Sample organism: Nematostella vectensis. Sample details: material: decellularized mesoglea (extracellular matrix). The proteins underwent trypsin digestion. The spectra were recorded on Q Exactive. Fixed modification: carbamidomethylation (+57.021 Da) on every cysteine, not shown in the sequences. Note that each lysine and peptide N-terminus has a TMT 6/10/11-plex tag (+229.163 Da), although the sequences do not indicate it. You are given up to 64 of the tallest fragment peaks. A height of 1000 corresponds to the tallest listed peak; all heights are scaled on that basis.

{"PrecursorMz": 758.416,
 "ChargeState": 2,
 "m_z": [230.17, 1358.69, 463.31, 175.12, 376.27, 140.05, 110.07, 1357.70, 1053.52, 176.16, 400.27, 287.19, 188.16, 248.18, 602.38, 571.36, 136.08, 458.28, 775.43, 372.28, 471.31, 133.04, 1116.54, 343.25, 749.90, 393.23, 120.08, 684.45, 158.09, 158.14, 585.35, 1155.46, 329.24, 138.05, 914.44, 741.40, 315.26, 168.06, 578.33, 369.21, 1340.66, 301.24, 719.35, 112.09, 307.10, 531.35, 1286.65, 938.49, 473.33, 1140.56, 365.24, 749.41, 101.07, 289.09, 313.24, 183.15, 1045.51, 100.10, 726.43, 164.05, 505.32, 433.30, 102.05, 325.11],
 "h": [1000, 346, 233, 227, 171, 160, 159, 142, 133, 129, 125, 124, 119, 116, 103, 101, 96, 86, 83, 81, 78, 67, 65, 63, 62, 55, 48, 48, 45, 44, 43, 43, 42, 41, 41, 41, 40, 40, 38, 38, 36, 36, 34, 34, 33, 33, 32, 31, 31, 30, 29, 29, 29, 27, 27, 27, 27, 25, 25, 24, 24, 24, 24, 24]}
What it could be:
  GIANW[Trp->Kynurenin]YDSK (fairly high)
Modifications: oxidation to kynurenine on W5
Bonds covered: 8 of 8
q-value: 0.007
Species: Nematostella vectensis
Matched peaks: 376.27 = y1, 463.31 = y2, 578.33 = y3, 741.40 = y4, 1045.51 = y6, 1116.54 = y7, 287.19 = b1, 400.27 = b2, 471.31 = b3, 585.35 = b4, 775.43 = b5, 938.49 = b6, 1053.52 = b7, 1140.56 = b8, 914.44 = y5-17, 372.28 = a2, 749.41 = p-18^2, 749.90 = p-17^2, 136.08 = imm. Y, 230.17 = whole tag